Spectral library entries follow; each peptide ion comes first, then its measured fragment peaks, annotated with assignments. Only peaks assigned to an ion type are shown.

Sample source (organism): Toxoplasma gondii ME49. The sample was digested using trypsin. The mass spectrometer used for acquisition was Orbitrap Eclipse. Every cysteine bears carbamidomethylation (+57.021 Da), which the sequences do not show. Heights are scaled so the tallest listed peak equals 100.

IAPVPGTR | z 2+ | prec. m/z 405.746
1. 72.0803 <9> <Imm-V>
2. 86.0959 <62> <Imm-L/I>
3. 112.0869 <3> <Imm-R-NH3>
4. 157.1329 <18> <a2>
5. 158.0912 <3> <y1-NH3>
6. 175.1186 <19> <y1>
7. 185.1281 <8> <b2>
8. 215.6233 <19> <y4^2>
9. 333.1865 <3> <y3>
10. 413.2137 <11> <y4-NH3>
11. 430.2407 <100> <y4>
12. 529.3081 <8> <y5>
13. 626.3619 <48> <y6>
14. 697.4019 <4> <y7>
Confidence: 0.99

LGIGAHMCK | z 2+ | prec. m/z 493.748
1. 84.0799 <7> <Imm-K-NH3>
2. 86.0955 <100> <Imm-L/I>
3. 110.0702 <8> <Imm-H>
4. 129.1009 <9> <y1-H2O>
5. 130.0850 <6> <y1-NH3>
6. 143.1169 <21> <a2>
7. 147.1116 <7> <y1>
8. 171.1117 <16> <b2>
9. 209.1031 <2> <AH internal>
10. 228.1331 <4> <GIG internal>
11. 266.1236 <17> <GAH internal>
12. 269.1056 <5> <HM internal>
13. 288.1237 <4> <y4^2>
14. 289.1330 <2> <y2-H2O>
15. 292.0782 <2> <MC internal>
16. 299.1714 <2> <GIGA internal>
17. 307.1425 <15> <y2>
18. 323.6430 <4> <y5^2>
19. 352.1533 <14> <y6^2>
20. 379.2086 <2> <IGAH internal>
21. 397.1649 <10> <GAHM internal>
22. 408.6953 <14> <y7^2>
23. 429.1367 <1> <HMC internal>
24. 437.2066 <18> <y8^2>
25. 438.1832 <17> <y3>
26. 575.2404 <21> <y4>
27. 646.2788 <10> <y5>
28. 680.3569 <2> <b7>
29. 703.3012 <73> <y6>
30. 816.3853 <14> <y7>
31. 840.3912 <2> <b8>
32. 873.4077 <48> <y8>
Confidence: 0.99